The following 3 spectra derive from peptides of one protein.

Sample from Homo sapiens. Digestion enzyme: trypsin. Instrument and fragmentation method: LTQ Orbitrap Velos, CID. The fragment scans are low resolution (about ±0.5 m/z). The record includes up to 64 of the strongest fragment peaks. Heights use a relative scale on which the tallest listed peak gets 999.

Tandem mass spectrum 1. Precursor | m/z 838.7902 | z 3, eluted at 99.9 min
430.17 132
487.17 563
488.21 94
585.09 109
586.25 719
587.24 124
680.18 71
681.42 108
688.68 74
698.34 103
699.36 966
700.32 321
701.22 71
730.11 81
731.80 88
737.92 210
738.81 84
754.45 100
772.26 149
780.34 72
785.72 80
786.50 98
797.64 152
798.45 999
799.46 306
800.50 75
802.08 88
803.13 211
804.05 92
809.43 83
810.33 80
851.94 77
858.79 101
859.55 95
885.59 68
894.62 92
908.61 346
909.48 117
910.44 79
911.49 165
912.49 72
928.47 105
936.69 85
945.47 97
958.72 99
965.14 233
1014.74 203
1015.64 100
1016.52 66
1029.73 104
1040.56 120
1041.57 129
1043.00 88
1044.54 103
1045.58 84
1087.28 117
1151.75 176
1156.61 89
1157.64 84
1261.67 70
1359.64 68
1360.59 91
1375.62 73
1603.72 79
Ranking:
1) VLEDSDLK(+8)K(+8)SDIDEIVLVGGSTR(+10) [0.99]
Peak annotations: 430.17 -> y4; 487.17 -> y5; 488.21 -> y5 13C; 586.25 -> y6; 587.24 -> y6 13C; 680.18 -> b12(2+); 699.36 -> y7; 700.32 -> y7 13C; 737.92 -> b13(2+); 772.26 -> b7; 780.34 -> y8-H2O; 798.45 -> y8; 799.46 -> y8 13C; 858.79 -> b15(2+); 908.61 -> b16(2+); 911.49 -> y9; 912.49 -> y9 13C; 928.47 -> y17(2+); 965.14 -> b17(2+); 1014.74 -> b18(2+); 1029.73 -> y19(2+); 1040.56 -> y10; 1043.00 -> b19(2+); 1044.54 -> b9; 1045.58 -> b9 13C; 1087.28 -> y20(2+); 1151.75 -> y21(2+); 1156.61 -> b22-H2O(2+); 1359.64 -> b12; 1603.72 -> b14

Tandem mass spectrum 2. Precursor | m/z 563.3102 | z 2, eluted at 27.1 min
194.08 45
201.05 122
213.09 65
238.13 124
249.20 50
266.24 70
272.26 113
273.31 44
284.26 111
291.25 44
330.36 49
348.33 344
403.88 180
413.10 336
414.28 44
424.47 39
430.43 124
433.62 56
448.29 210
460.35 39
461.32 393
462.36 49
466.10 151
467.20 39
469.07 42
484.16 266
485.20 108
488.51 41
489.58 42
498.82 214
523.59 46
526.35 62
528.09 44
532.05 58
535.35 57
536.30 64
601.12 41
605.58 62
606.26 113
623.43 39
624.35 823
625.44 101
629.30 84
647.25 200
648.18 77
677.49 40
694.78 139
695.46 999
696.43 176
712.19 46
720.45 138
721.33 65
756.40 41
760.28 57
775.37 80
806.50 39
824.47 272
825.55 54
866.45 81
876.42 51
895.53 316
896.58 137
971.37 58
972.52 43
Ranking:
1) ETAEAYLGK(+8)K(+8) [0.99]
Peak annotations: 213.09 -> b2-H2O; 284.26 -> b3-H2O; 291.25 -> y2; 348.33 -> y3 or y6(2+); 403.88 -> y7-H2O(2+); 413.10 -> b4-H2O or y7(2+); 448.29 -> y8(2+); 461.32 -> y4; 462.36 -> y4 13C; 484.16 -> b5-H2O; 485.20 -> b5-H2O 13C; 498.82 -> y9(2+); 624.35 -> y5; 625.44 -> y5 13C; 647.25 -> b6-H2O; 648.18 -> b6-H2O 13C; 695.46 -> y6; 696.43 -> y6 13C; 760.28 -> b7-H2O; 806.50 -> y7-H2O; 824.47 -> y7; 825.55 -> y7 13C; 895.53 -> y8; 896.58 -> y8 13C; 971.37 -> b9; 972.52 -> b9 13C

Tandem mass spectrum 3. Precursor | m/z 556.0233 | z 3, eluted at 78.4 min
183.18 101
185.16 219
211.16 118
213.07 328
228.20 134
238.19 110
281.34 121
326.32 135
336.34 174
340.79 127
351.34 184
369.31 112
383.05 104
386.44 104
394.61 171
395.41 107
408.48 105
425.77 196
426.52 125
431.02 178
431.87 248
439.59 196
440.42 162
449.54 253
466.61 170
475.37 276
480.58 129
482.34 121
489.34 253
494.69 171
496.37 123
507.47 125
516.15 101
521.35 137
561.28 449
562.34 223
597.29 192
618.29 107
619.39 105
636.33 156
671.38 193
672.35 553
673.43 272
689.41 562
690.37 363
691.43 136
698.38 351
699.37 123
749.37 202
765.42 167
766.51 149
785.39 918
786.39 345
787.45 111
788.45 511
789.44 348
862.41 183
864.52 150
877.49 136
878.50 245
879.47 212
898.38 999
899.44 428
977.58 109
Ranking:
1) K(+4)K(+4)ELEEIVQPIISK(+4) [0.99]
Peak annotations: 238.19 -> y2; 281.34 -> y5(2+); 351.34 -> y3; 439.59 -> b7(2+) or b11(3+); 489.34 -> b8(2+) or b4-H2O; 516.15 -> y9(2+); 561.28 -> y5; 562.34 -> y5 13C; 618.29 -> b5-H2O; 636.33 -> b5; 671.38 -> y6-H2O; 689.41 -> y6; 765.42 -> b6; 788.45 -> y7; 878.50 -> b7; 977.58 -> b8

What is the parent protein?
Endoplasmic reticulum chaperone BiP (HSPA5, P11021).

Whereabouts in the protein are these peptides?
ETAEAYLGKK (155-164), VLEDSDLKKSDIDEIVLVGGSTR (345-367), KKELEEIVQPIISK (620-633).

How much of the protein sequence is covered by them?
Of the 654 residues in the protein, the peptides cover 47, or 7%.